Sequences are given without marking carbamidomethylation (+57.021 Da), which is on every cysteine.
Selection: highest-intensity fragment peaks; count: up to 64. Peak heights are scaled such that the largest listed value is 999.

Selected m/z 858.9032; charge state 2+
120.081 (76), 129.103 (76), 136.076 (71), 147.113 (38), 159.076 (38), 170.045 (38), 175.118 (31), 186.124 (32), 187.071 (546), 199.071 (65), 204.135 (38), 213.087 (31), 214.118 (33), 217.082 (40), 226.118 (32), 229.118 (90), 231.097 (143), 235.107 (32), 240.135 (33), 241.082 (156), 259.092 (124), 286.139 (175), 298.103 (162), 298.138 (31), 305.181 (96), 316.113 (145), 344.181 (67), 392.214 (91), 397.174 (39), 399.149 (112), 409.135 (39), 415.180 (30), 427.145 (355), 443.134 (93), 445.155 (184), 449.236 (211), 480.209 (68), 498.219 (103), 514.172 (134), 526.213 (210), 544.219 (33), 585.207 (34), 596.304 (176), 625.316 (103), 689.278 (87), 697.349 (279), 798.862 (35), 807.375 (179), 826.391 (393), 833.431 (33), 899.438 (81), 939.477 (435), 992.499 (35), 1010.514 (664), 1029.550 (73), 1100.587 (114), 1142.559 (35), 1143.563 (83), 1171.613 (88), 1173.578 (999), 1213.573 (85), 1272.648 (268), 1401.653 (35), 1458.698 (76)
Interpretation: EEGEVYAIETFGSTGK
How sure: confident, 99%
Other candidates: n/a
Modifications: none
Elemental formula: C75H113N17O29
Monoisotopic mass: 1715.7890 Da
Stretches of unproven order: none
Ion assignments:
- 147.113: y1+
- 204.135: y2+
- 305.181: y3+
- 392.214: y4+
- 449.236: y5+
- 596.304: y6+
- 697.349: y7+
- 826.391: y8+
- 939.477: y9+
- 1010.514: y10+
- 1173.578: y11+
- 1272.648: y12+
- 1458.698: y14+
- 259.092: b2+
- 316.113: b3+
- 445.155: b4+
- 544.219: b5+
- 129.103: y1-H2O+
- 186.124: y2-H2O+
- 992.499: y10-H2O+
- 241.082: b2-H2O+
- 298.103: b3-H2O+
- 427.145: b4-H2O+
- 526.213: b5-H2O+
- 689.278: b6-H2O+
- 231.097: a2+
- 159.076: internal TG
- 187.071: internal EG
- 229.118: internal EV
- 235.107: internal YA
- 286.139: internal GEV
- 344.181: internal IET
- 415.180: internal EGEV
- 120.081: imm(F)
- 136.076: imm(Y)

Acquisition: Biological source: Homo sapiens. Ion dissociation was performed by HCD.